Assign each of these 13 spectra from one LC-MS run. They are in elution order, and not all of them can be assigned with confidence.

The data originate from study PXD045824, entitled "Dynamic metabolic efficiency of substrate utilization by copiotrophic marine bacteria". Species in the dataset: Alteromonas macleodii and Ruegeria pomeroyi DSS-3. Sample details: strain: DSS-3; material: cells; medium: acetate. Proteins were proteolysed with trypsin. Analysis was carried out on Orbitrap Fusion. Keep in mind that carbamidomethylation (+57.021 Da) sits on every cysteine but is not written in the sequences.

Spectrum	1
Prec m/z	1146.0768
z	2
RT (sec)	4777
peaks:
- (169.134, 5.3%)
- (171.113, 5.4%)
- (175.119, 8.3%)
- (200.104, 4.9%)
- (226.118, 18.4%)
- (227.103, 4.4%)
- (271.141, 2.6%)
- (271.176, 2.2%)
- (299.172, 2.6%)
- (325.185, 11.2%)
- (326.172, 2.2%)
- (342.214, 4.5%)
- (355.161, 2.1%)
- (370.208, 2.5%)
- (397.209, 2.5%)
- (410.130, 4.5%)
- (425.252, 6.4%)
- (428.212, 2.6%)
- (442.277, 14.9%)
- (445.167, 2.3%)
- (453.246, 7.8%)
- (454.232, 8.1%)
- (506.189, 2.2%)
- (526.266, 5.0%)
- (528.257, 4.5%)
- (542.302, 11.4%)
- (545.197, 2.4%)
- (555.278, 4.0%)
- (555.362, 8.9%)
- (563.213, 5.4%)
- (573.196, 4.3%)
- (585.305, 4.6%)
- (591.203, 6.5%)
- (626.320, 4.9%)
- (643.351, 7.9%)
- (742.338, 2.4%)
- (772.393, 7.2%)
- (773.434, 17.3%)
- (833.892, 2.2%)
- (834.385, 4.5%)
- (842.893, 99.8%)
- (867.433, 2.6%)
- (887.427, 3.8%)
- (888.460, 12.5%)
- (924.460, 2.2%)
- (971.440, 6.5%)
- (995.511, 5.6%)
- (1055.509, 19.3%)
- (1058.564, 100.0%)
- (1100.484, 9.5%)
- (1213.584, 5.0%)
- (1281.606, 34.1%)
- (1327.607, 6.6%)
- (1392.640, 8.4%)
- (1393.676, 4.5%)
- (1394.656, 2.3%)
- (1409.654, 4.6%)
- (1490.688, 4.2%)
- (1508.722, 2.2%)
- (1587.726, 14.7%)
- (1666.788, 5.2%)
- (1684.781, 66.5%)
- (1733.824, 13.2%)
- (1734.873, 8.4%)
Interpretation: QPVESFKDALEWLMNEAKR
Confidence: very weak, 25%
Next best: EPDERGADGARALAEVDHLLR at M+1, very weak, 5%
Assigned peaks (first sequence):
- y1, 175.119
- b2, 226.118
- b3, 325.185
- b4, 454.232
- b13++, 772.393
- y14-NH3++, 867.433
Likely interfering peptide: SGNEGYPPYNIEQTSETSYR, 2+, precursor 1146.51. Ions: b5 445.167, y6 742.338, y8 971.440, y9 1100.484, y11 1327.607, y13 1587.726, y14 1684.781

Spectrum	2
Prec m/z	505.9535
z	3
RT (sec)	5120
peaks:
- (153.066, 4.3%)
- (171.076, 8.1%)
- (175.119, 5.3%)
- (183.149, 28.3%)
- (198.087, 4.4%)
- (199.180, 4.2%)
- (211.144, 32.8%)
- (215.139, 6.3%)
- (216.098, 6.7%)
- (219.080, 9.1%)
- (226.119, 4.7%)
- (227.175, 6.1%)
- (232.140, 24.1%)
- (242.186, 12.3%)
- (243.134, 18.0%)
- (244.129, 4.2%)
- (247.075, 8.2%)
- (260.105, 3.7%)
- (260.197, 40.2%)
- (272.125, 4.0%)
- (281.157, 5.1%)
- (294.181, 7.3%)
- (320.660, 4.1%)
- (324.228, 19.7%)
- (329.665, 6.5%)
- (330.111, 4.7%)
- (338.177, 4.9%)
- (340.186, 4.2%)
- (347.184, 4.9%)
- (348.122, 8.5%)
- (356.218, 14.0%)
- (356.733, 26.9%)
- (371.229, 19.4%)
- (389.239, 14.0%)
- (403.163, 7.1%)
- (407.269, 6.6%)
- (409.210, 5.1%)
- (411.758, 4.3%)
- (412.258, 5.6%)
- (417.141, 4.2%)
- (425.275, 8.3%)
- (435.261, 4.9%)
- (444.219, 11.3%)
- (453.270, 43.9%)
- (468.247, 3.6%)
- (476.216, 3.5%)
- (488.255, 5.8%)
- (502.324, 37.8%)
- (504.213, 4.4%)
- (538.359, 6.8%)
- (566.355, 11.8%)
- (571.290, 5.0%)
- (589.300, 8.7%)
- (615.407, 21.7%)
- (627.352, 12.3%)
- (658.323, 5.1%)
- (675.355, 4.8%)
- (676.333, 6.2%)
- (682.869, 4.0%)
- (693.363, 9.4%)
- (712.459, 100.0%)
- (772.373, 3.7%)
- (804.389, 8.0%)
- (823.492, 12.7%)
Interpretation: none found

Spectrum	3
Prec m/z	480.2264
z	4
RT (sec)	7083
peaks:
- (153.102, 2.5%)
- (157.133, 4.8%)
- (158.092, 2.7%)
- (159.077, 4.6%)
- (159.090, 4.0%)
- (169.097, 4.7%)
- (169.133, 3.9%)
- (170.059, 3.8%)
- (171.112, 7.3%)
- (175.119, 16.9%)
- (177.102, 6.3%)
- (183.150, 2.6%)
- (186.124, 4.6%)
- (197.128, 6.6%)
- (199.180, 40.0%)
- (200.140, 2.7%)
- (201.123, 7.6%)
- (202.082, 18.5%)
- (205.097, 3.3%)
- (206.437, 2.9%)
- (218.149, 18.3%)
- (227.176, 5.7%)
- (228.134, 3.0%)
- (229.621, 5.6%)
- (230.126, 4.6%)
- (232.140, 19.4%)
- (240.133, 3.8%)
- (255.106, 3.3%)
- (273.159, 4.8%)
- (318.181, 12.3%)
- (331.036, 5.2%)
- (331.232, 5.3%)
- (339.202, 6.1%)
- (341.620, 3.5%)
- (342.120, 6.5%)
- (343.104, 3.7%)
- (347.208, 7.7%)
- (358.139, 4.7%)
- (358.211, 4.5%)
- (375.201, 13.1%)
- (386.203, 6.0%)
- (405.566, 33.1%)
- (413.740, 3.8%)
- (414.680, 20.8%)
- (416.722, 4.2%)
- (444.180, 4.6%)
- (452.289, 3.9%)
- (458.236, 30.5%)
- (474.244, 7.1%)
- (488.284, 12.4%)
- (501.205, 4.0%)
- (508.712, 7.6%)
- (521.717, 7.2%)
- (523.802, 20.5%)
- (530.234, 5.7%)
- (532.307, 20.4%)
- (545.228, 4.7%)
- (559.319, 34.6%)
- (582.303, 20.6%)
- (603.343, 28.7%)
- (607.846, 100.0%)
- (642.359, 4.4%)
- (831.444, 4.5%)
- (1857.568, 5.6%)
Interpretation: WTLGQSVGFFDDDFAGR
Confidence: very weak, 25%
Next best: none in contention
Assigned peaks:
- y1-NH3, 158.092
- immonium W, 159.090
- y1, 175.119
- y2, 232.140
- b4, 458.236
- y9++, 545.228

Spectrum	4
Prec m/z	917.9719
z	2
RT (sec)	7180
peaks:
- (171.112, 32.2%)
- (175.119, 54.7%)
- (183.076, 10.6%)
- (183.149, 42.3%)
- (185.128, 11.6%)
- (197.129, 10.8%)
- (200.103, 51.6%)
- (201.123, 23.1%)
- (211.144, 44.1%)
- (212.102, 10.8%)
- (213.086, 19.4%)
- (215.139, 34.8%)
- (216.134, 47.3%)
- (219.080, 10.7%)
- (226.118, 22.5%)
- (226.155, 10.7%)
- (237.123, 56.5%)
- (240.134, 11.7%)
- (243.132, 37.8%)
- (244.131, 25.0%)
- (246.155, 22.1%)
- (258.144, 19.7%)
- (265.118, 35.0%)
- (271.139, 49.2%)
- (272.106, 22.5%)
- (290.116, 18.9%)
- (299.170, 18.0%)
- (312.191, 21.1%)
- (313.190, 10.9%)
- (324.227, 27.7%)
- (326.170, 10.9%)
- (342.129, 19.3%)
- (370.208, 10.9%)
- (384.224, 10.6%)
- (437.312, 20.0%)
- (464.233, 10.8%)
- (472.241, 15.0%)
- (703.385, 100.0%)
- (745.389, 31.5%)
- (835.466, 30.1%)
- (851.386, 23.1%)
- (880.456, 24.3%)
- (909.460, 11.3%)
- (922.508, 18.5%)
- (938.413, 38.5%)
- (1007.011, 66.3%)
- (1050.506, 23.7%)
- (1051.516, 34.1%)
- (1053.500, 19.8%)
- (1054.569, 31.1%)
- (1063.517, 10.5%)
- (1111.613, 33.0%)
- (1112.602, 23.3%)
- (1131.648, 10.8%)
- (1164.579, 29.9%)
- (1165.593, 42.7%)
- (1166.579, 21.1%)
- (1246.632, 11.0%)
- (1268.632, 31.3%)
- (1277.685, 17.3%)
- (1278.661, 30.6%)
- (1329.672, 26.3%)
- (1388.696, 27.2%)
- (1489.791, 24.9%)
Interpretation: none found

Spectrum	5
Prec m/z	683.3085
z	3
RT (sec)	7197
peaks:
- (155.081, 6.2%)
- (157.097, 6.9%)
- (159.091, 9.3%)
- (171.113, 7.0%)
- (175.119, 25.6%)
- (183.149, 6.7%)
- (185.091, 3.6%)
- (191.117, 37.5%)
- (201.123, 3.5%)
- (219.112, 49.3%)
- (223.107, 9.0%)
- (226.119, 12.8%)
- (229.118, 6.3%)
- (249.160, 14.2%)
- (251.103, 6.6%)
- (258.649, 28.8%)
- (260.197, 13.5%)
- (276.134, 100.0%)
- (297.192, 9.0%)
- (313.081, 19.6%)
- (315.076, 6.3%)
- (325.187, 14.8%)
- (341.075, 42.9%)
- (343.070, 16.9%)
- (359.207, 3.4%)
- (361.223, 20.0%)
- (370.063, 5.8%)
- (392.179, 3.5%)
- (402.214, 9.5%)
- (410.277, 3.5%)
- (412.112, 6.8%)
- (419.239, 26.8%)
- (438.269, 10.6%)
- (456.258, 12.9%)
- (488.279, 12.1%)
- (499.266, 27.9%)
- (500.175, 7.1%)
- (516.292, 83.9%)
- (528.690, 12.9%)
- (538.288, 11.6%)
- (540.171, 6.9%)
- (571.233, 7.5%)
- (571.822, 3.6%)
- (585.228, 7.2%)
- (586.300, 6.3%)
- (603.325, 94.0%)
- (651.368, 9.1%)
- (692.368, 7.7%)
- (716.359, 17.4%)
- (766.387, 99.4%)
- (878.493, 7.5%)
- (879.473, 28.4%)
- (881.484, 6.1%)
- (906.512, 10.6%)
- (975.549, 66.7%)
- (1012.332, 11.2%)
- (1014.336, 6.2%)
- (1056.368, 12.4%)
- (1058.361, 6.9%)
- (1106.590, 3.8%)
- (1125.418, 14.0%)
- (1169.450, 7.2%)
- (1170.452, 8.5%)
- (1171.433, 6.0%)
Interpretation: none found

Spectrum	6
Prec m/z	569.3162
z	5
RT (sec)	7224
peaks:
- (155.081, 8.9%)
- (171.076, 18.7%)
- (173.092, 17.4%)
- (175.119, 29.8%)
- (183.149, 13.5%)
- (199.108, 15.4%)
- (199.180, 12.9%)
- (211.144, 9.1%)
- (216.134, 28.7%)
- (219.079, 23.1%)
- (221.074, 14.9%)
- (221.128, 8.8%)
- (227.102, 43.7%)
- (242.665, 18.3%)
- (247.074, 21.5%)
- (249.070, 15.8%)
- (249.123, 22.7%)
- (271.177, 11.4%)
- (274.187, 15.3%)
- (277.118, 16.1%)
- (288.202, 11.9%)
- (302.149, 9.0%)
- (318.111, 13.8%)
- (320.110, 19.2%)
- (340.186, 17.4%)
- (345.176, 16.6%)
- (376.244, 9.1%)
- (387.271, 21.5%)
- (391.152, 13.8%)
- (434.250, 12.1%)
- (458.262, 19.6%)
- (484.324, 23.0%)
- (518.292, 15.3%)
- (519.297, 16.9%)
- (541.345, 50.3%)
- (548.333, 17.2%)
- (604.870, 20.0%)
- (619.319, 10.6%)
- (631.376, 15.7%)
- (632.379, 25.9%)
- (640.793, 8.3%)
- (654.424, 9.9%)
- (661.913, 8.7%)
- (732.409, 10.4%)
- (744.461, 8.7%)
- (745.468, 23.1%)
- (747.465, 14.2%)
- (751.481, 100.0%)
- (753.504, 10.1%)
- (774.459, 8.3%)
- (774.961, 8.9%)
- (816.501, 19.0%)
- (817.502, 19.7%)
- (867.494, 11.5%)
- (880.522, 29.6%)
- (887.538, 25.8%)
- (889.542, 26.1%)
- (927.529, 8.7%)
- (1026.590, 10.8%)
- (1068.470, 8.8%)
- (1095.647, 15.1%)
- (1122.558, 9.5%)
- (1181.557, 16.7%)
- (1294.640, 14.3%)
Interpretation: no confident match
Some peaks fit a peptide that may have been co-isolated: ATFENPGDHVLLPEIISKEPLGPLVR, 5+, precursor 569.12. Ions: b2 173.092, y1 175.119, y2 274.187, y3 387.271, y4 484.324, y5 541.345, y7 751.481, y8 880.522, b10 1068.470, y10 1095.647, b11 1181.557, b12 1294.640

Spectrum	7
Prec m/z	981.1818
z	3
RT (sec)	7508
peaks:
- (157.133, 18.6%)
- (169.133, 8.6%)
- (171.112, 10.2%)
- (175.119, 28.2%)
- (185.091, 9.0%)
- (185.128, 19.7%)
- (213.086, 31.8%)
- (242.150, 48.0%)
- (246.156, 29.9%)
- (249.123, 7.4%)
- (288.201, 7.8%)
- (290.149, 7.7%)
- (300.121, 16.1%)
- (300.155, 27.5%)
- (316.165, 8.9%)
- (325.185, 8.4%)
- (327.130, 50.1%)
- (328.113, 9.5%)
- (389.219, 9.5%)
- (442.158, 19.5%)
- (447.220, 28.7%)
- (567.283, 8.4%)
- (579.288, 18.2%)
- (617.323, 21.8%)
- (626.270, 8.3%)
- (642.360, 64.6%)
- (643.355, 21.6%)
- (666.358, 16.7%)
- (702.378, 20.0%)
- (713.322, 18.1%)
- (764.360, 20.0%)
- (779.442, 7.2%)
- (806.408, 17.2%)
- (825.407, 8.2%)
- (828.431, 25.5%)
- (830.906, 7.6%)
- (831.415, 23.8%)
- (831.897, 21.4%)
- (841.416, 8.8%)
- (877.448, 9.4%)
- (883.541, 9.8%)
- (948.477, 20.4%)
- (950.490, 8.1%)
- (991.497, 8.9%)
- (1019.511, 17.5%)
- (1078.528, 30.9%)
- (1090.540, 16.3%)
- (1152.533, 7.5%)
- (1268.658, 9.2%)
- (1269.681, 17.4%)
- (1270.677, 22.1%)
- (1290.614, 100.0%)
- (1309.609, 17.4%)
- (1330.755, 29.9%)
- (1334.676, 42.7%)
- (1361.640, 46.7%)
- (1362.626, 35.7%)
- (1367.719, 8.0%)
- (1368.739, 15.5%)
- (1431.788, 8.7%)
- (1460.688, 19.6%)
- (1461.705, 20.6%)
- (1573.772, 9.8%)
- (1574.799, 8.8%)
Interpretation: no reliable match
Some peaks fit a peptide that may have been co-isolated: VAAFIAEPVQGAGGVIVAPDSYWPEIQR, 3+, precursor 980.84. Ions: b2 171.112, y1 175.119, b3 242.150, b4 389.219, y5 642.360, b7 702.378, y6 828.431, y7 991.497, y8 1078.528, b14 1268.658, y10 1290.614, y11 1361.640

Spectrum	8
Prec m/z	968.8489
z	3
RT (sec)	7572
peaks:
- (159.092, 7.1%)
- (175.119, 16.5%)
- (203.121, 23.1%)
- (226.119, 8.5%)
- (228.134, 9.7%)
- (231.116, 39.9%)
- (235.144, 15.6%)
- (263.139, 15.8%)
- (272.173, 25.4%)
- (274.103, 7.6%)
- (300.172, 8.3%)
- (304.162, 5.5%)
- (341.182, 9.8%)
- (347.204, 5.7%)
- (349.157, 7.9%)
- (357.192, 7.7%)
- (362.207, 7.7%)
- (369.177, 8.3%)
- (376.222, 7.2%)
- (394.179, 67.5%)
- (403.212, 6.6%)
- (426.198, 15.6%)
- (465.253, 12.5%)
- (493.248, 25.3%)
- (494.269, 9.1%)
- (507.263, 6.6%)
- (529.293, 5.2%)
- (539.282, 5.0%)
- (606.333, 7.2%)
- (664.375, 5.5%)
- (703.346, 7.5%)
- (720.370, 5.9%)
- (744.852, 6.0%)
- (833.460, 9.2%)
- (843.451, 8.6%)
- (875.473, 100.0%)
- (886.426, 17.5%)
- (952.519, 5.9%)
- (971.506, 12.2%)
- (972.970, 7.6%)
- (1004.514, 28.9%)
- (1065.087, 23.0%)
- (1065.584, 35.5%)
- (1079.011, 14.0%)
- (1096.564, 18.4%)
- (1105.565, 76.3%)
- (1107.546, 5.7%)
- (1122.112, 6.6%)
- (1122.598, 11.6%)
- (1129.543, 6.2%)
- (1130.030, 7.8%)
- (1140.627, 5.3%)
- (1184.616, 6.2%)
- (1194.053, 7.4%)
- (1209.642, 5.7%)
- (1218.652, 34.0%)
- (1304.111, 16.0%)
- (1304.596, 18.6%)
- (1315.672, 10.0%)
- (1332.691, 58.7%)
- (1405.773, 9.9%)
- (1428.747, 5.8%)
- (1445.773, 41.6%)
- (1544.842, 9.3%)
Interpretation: not identified
Some peaks fit a peptide that may have been co-isolated: MVYVLNLTEPNGLFTAR, 2+, precursor 969.51. Ions: y1 175.119, b2 231.116, y3 347.204, b3 394.179, b4 493.248, y4 494.269, b5 606.333, y6 664.375, b6 720.370, b7 833.460, y8 875.473, y9 1004.514, y10 1105.565, y11 1218.652, y12 1332.691, y13 1445.773, y14 1544.842

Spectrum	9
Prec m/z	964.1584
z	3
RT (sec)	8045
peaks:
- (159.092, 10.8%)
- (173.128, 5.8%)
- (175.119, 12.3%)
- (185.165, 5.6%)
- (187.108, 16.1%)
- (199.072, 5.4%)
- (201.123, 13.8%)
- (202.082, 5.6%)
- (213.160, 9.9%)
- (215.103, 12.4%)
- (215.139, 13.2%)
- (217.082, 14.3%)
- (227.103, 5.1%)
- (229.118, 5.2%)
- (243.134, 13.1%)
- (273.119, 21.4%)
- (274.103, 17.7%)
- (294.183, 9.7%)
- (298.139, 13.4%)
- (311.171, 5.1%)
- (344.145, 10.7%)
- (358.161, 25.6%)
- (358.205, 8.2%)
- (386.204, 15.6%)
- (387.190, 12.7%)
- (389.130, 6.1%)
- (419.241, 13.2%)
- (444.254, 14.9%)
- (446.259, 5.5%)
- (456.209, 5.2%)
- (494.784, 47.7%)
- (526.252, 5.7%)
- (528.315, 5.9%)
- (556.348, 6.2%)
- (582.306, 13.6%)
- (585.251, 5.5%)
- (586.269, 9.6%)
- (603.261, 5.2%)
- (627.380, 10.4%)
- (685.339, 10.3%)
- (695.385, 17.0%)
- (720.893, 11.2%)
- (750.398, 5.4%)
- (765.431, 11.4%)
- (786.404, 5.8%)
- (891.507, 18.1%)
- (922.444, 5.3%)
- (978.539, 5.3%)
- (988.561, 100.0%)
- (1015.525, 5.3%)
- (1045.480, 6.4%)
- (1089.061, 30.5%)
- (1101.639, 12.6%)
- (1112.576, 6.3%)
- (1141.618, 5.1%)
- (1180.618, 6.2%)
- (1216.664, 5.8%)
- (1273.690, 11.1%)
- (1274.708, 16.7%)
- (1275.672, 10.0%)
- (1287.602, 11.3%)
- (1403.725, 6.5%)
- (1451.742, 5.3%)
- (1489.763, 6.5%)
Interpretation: unknown
Some peaks fit a peptide that may have been co-isolated: SGGAILGESSDALELSEGDLPPVIYFPR, 3+, precursor 963.82. Ions: y1 175.119, b3 202.082, b4 273.119, b5 386.204, y3 419.241, y4 582.306, y5 695.385, y7 891.507, y8 988.561, b12 1045.480, y9 1101.639, y11 1273.690, b14 1287.602, y13 1489.763

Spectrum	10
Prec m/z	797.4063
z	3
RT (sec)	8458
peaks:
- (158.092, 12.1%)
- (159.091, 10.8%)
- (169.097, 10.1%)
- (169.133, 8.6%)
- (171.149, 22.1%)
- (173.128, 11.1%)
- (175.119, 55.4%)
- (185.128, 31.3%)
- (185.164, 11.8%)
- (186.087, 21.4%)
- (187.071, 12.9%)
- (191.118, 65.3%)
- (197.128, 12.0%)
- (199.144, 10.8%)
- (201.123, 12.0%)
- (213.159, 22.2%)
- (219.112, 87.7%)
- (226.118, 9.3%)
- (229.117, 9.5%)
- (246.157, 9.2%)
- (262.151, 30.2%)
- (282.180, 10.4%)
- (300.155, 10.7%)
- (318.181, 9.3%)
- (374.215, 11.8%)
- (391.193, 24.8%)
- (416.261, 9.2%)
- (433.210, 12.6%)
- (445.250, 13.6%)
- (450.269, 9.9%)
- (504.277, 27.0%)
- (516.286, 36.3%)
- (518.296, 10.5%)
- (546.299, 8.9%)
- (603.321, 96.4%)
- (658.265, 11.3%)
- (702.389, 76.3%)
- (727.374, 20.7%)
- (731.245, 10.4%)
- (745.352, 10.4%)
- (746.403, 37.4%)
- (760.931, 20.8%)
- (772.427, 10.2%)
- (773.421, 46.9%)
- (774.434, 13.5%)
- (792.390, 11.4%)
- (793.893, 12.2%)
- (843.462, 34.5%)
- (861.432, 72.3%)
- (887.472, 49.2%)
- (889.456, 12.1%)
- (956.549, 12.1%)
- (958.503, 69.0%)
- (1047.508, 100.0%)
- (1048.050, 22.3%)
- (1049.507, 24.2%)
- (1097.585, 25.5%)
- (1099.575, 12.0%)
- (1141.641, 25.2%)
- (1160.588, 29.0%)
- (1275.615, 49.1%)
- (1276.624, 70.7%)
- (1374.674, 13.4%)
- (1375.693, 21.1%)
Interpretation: not identified

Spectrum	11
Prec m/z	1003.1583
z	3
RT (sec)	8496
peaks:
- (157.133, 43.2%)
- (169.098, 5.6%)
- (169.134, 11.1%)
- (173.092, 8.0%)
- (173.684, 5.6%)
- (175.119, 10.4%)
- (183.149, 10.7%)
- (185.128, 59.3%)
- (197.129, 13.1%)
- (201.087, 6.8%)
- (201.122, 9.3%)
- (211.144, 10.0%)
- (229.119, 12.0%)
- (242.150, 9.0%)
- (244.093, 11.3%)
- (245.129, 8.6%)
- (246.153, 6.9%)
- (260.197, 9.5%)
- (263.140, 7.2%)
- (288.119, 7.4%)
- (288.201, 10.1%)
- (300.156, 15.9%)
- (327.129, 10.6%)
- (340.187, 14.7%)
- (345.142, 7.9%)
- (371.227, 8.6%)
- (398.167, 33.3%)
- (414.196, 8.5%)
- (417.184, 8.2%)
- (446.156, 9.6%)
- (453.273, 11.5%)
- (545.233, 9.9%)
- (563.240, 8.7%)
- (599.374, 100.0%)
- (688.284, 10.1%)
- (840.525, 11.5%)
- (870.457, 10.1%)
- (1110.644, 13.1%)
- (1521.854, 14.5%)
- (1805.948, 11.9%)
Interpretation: unknown

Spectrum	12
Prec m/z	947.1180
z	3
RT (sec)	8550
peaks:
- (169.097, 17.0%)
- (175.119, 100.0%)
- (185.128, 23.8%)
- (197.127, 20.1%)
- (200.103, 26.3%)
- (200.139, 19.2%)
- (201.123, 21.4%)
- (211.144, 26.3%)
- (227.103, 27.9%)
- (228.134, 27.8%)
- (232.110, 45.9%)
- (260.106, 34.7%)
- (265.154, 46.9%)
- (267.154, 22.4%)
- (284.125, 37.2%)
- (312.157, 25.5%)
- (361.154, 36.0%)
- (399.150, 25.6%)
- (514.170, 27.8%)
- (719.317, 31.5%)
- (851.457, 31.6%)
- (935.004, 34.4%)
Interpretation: not identified

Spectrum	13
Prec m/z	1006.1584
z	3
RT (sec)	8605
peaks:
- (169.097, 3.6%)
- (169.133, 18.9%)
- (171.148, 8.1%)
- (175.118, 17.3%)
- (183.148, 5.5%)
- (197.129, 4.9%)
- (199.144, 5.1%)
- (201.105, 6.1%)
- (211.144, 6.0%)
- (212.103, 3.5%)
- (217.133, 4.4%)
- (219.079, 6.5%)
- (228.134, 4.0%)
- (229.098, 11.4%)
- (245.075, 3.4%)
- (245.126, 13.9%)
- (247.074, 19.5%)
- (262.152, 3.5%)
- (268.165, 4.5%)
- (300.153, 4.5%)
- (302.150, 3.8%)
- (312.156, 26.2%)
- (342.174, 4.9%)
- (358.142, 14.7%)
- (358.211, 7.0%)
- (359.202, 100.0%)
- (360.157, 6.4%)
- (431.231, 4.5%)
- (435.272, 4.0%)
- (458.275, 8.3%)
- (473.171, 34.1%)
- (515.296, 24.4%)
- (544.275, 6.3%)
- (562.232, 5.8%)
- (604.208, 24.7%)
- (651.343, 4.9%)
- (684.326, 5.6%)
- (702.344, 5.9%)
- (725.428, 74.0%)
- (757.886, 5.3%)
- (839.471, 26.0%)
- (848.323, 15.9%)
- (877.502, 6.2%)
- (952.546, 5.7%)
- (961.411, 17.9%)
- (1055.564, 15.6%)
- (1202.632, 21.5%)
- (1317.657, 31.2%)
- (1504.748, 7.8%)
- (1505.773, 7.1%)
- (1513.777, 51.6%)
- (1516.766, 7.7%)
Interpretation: no reliable match